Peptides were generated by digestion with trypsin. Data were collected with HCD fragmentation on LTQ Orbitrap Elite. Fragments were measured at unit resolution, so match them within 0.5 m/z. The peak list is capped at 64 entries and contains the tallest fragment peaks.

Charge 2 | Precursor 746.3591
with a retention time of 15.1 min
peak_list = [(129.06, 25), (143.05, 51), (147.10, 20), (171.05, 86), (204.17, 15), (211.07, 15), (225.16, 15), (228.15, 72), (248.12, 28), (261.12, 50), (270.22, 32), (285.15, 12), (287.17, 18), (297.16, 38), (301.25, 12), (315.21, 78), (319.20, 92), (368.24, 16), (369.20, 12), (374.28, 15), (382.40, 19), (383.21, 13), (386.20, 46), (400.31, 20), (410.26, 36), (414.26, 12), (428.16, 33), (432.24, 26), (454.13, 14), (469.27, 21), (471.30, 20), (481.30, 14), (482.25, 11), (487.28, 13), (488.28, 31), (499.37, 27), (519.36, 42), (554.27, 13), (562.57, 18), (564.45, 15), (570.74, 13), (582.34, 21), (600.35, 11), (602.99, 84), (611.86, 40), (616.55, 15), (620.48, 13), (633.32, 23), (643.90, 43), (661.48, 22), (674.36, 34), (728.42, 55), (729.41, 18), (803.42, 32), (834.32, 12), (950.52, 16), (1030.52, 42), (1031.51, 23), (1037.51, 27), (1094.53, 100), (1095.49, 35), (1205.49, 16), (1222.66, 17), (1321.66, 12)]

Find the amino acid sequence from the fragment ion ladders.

Charge 2+ and m/z 746.3591 put the neutral mass of the precursor at 1490.704 Da.

y series, reading in from the C-terminus, initial value water plus a proton (19.018):
y1 147.10: +128.08 = K/Q
y2 204.17: +57.07 = G
y3 261.12: +56.95 = G
y4 374.28: +113.16 = L/I
y5 488.28: +114.00 = N
y ion 674.36: +186.08 = possibly W, or A + D, or E + G, or S + V
y ion 803.42: +129.06 = E
y ion 950.52: +147.10 = a mass that would fit F, or M(+15.99)
y ion 1037.51: +86.99 = S
y ion 1094.53: +57.02 = G
y ion 1222.66: +128.13 = K/Q
y ion 1321.66: +99.00 = V
From the last y ion up to MH+: 170.05 = possibly A + V, or G + L/I

b series from the N-terminal end, starting value H+ (1.007):
b2 171.05: +170.04 = possibly A + V, or G + L/I
b3 270.22: +99.17 = V

Result: [170.04 Da]V(K/Q)GS[147.10 Da]E[186.08 Da]NLGG(K/Q), incomplete where a mass is shown. Read L as L or I.

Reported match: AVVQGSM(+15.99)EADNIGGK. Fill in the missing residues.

Gap 170.04 -> AV (170.106)
Gap 147.10 -> M(+15.99) (147.035)
Gap 186.08 -> AD (186.064)
Calculated mass 1490.704 Da; observed 1490.704 Da.

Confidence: secure, 99%
What each peak is:
* 129.06 = y1-H2O
* 143.05 = a2
* 147.10 = y1
* 171.05 = b2
* 204.17 = y2
* 261.12 = y3
* 270.22 = b3
* 374.28 = y4
* 471.30 = y5-NH3
* 488.28 = y5
* 519.36 = y10++
* 611.86 = y12++
* 661.48 = y13++
* 674.36 = y7
* 803.42 = y8
* 950.52 = y9
* 1037.51 = y10
* 1094.53 = y11
* 1095.49 = y11 isotope
* 1205.49 = y12-NH3
* 1222.66 = y12
* 1321.66 = y13